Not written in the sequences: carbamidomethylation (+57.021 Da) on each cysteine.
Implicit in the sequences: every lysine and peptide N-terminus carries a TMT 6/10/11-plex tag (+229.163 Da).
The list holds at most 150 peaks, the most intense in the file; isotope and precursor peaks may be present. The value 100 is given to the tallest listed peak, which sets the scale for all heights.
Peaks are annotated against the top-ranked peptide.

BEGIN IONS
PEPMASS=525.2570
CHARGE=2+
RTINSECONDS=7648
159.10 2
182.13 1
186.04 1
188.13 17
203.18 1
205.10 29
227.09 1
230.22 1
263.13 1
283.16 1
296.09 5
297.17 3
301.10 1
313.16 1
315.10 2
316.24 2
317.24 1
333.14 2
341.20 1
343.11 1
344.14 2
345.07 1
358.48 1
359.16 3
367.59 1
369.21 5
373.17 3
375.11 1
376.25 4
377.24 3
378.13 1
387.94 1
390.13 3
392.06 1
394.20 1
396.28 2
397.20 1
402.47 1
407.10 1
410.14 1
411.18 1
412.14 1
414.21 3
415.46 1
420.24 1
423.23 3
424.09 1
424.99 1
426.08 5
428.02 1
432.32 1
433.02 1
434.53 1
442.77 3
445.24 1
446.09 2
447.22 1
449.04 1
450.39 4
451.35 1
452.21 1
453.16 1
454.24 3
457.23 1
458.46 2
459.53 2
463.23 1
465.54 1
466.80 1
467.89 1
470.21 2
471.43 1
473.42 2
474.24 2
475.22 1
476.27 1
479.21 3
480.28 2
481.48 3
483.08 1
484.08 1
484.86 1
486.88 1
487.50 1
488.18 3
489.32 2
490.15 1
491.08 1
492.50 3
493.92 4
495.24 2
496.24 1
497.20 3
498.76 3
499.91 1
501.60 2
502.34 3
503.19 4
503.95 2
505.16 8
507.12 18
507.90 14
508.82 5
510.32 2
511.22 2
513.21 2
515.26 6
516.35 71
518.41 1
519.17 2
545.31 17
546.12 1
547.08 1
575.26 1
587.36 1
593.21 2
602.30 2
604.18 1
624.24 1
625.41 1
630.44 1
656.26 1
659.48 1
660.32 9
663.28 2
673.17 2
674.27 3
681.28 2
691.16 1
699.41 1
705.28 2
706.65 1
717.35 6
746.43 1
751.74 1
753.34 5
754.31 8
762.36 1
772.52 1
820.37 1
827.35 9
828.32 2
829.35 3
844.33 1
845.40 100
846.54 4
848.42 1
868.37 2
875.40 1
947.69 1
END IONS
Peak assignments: y1-17 188.13 | y1 205.10 | y2 333.14 | b1 359.16 | y3-17 373.17 | y3 390.13 | y4-17 488.18 | y4 505.16 | prec-18^2 516.35 | b3 545.31 | b3 iso1 546.12 | b4 660.32 | y6-17 674.27 | b5 717.35 | b6-18 827.35 | b6-18 iso1 828.32 | b6 845.40 | b6 iso1 846.54
Putative peptide: ESVDGQW (0.99)
Elemental formula: C43[13C]4H69N10[15N]O16
Calculated monoisotopic mass: 1048.5028 Da
Organism: Rattus norvegicus
Precursor neutral mass: 1048.499 Da

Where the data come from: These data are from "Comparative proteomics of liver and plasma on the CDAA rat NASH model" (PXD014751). organism=Rattus norvegicus. Sample conditions: strain: Han Wistar (RjHan:WI); time: 12 weeks on diet; diet: CDAA and CSAA animals mixed in one TMT plex. Protease: trypsin. The measurements used Orbitrap Fusion Lumos as the mass spectrometer and CID for fragmentation. Fragments were measured at unit resolution, so match them within 0.5 m/z.